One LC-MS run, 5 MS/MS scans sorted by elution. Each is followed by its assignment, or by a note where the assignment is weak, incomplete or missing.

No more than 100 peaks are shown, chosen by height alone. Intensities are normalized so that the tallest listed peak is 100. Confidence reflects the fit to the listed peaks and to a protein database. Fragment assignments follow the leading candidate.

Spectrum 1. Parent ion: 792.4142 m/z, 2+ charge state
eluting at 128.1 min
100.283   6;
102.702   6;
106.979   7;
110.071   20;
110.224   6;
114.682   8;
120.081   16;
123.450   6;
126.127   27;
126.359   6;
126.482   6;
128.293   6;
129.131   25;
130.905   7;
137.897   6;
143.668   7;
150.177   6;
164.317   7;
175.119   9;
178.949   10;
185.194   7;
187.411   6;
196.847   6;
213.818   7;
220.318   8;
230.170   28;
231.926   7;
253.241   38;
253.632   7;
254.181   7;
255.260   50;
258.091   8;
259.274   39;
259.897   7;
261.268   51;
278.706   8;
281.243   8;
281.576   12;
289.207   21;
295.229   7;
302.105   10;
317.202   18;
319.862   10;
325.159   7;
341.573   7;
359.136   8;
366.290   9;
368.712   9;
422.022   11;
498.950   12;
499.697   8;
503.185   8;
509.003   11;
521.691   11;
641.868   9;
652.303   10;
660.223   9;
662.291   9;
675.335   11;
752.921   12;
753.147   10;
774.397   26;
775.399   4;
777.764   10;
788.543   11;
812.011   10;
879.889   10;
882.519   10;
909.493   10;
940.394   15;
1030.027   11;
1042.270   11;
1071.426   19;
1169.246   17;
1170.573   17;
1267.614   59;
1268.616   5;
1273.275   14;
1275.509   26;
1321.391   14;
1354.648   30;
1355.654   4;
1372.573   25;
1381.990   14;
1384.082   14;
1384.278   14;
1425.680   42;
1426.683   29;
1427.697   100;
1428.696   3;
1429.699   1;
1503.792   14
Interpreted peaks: 175.119 -> y1 +R, 909.493 -> y7, 1170.573 -> y9 +C[+57.0215]T, 1267.614 -> y10 +P, 317.202 -> b1 +[+229.1629]-S, 675.335 -> b4 +PC[+57.0215]T, 774.397 -> b5 +V, 289.207 -> a1, 120.081 -> immonium F, 230.170 -> intact tag, 126.127 -> reporter, 129.131 -> reporter, 775.399 -> b5 13C, 1268.616 -> y10 13C
Proposed peptide: [+229.1629]-SPC[+57.0215]TVFVFNQR (65%)

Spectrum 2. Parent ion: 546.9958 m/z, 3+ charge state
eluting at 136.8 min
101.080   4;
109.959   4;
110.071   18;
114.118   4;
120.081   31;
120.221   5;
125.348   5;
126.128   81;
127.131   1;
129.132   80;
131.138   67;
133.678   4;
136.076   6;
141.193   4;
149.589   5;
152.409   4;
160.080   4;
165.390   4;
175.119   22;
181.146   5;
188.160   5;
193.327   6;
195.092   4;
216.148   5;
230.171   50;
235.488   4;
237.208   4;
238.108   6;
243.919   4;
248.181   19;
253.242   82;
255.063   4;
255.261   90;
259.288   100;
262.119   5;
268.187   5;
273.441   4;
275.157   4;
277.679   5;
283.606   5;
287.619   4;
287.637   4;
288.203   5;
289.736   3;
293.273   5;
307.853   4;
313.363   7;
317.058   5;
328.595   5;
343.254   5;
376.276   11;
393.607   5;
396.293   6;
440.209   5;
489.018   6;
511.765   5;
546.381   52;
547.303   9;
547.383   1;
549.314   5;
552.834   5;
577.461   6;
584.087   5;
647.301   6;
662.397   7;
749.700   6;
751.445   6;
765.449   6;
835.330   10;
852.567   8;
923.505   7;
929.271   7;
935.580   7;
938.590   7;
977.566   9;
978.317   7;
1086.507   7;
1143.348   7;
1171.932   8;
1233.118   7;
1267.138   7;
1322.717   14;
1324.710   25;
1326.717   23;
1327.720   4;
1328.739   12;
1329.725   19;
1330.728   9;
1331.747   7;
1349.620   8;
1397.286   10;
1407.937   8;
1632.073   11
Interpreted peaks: 175.119 -> y1 +R, 288.203 -> y2 +I, 549.314 -> y4 +FN, 275.157 -> y4++, 662.397 -> y5 +L, 923.505 -> y7 +FN, 977.566 -> b4, 120.081 -> immonium F, 230.171 -> intact tag, 126.128 -> reporter, 127.131 -> reporter, 129.132 -> reporter, 131.138 -> reporter
Proposed peptide: [+229.1629]-K[+229.1629]EFNLFNIR (60%)

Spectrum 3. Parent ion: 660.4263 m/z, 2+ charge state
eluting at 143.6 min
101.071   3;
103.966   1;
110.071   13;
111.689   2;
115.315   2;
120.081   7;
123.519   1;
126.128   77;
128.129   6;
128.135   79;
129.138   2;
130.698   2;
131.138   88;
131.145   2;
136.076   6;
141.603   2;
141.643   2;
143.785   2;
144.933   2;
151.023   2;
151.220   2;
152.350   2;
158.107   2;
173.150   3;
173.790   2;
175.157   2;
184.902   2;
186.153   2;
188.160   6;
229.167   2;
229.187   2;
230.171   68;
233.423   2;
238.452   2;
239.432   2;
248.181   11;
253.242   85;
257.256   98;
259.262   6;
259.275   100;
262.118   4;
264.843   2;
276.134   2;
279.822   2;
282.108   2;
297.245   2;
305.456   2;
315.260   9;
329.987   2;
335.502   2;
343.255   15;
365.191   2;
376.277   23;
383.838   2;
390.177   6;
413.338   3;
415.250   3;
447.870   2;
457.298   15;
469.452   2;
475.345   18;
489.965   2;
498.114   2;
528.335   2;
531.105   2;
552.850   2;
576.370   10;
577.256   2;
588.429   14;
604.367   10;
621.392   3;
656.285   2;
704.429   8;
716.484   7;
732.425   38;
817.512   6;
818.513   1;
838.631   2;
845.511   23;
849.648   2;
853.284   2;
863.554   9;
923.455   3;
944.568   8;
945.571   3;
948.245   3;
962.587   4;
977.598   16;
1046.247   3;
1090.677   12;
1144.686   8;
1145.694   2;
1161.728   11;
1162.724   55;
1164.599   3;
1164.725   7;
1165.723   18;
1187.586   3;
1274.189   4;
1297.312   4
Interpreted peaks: 376.277 -> y1 +K[+229.1629], 475.345 -> y2 +V, 588.429 -> y3 +I, 716.484 -> y4 +Q, 863.554 -> y5 +F, 977.598 -> y6 +N, 343.255 -> b1 +[+229.1629]-L, 457.298 -> b2 +N, 604.367 -> b3 +F, 732.425 -> b4 +Q, 845.511 -> b5 +I, 315.260 -> a1, 576.370 -> a3, 704.429 -> a4, 817.512 -> a5, 390.177 -> NFQ internal, 101.071 -> immonium Q, 120.081 -> immonium F, 230.171 -> intact tag, 126.128 -> reporter, 128.129 -> reporter, 128.135 -> reporter, 129.138 -> reporter, 131.138 -> reporter, 131.145 -> reporter, 818.513 -> a5 13C
Proposed peptide: [+229.1629]-LNFQIVK[+229.1629] (90%)
Mods: a TMT 6/10/11-plex tag on the N-terminus and a TMT 6/10/11-plex tag on K7
Elemental formula: C57[13C]8H108N12[15N]2O14
Monoisotopic mass: 1318.8379 Da
Cleavages seen: 6 of 6
Protein: Pyridoxal-dependent decarboxylase domain-containing protein 1 (MGAL_10B068732, A0A8B6GC89)
Organism: Mytilus galloprovincialis
Order not fixed by the main ion series: none

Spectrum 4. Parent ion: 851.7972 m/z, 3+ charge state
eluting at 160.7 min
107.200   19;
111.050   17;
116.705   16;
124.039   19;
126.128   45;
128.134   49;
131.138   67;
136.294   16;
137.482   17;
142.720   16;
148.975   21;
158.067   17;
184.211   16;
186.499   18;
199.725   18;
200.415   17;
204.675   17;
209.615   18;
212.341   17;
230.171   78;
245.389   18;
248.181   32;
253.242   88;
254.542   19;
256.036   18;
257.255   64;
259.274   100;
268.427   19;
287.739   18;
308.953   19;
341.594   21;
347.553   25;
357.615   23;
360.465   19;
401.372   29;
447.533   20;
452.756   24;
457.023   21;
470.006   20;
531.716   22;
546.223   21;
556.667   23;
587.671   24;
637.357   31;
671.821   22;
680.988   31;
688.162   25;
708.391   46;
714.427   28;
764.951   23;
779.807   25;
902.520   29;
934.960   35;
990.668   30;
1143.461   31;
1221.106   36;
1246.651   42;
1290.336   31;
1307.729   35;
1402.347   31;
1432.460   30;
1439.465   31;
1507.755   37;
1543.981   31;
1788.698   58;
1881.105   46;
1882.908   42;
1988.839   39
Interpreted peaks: 637.357 -> y3 +C[+57.0215]TK[+229.1629], 708.391 -> y4 +A, 1307.729 -> y10, 714.427 -> b5, 902.520 -> b7 +TS, 1246.651 -> b10 +C[+57.0215]AL, 230.171 -> intact tag, 126.128 -> reporter, 128.134 -> reporter, 131.138 -> reporter
Proposed peptide: [+229.1629]-VINSATSC[+57.0215]ALATSQLVAC[+57.0215]TK[+229.1629] (50%)

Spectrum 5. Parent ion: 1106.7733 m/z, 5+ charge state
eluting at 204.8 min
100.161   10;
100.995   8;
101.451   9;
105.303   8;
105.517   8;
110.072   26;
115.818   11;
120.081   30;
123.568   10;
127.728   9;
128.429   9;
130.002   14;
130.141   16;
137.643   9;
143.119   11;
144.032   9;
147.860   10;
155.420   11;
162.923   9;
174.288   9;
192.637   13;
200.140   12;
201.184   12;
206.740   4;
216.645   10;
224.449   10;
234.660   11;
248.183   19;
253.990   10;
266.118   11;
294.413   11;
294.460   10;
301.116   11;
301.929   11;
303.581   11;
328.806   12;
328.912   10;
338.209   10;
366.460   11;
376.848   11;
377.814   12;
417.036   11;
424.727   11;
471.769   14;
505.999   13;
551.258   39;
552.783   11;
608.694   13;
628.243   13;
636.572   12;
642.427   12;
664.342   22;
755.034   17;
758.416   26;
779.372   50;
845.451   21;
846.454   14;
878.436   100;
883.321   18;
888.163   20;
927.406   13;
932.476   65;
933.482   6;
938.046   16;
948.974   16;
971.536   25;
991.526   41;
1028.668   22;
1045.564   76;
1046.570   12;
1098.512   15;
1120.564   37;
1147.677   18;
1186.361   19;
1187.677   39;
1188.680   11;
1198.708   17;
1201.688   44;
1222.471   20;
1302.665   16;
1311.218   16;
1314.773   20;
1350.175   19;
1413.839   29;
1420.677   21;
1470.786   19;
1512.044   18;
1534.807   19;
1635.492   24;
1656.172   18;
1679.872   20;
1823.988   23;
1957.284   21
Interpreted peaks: no ion series assigned
Proposed peptide: none found

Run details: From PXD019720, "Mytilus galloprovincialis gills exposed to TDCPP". Sample origin: Mytilus galloprovincialis. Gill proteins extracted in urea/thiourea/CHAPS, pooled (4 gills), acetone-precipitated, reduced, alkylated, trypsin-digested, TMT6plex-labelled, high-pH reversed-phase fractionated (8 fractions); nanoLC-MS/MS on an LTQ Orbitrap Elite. Recorded for this sample: run type: fraction series; material: gills; mixed conditions: control, solvent control (acetone) and TDCPP 10 µg/L at 7 and 28 days; extract: high pH reversed-phase peptide fraction; fraction: fraction 8. Digestion: trypsin. Measurements were performed with LTQ Orbitrap Elite as the instrument.